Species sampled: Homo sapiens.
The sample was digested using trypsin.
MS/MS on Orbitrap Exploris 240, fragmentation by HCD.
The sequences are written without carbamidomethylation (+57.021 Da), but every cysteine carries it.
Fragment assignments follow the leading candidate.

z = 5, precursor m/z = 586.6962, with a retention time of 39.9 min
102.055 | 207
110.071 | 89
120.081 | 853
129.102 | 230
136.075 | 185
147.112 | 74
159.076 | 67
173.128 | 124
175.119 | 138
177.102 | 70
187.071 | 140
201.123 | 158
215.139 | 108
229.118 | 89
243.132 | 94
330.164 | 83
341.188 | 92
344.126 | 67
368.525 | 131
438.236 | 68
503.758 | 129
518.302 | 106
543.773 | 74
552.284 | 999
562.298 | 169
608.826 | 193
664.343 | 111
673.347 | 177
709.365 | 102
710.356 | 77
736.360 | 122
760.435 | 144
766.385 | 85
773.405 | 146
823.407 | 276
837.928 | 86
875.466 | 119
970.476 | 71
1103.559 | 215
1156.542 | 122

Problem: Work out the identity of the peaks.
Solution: 175.12 -> y1 +R, 518.30 -> y4 +TNK, 760.44 -> y6 +NK, 875.47 -> y7 +D, 438.24 -> y7++, 503.76 -> y8++ +M, 1103.56 -> y9 +P, 552.28 -> y9++, 368.53 -> y9+++, 608.83 -> y10++ +L, 673.35 -> y11++ +E, 773.41 -> y13++ +SI, 837.93 -> y14++ +E, 562.30 -> b4, 709.37 -> b5 +F, 766.39 -> b6 +G, 823.41 -> b7 +G, 970.48 -> b8 +F, 1156.54 -> b10 +GE, 543.77 -> y9-NH3++, 664.34 -> y11-H2O++, 159.08 -> int GE-CO, 173.13 -> int SI-CO, 187.07 -> int GE, 201.12 -> int SI, 215.14 -> int IE-CO, 229.12 -> int EV, 243.13 -> int IE, 330.16 -> int ESI, 344.13 -> int PMD, 102.06 -> imm E, 120.08 -> imm F, 136.08 -> imm Y

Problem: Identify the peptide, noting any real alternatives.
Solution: IREYFGGFGEVESIELPMDNKTNKR, firm, 99%

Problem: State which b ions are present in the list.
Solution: b4, b5, b6, b7, b8 and b10.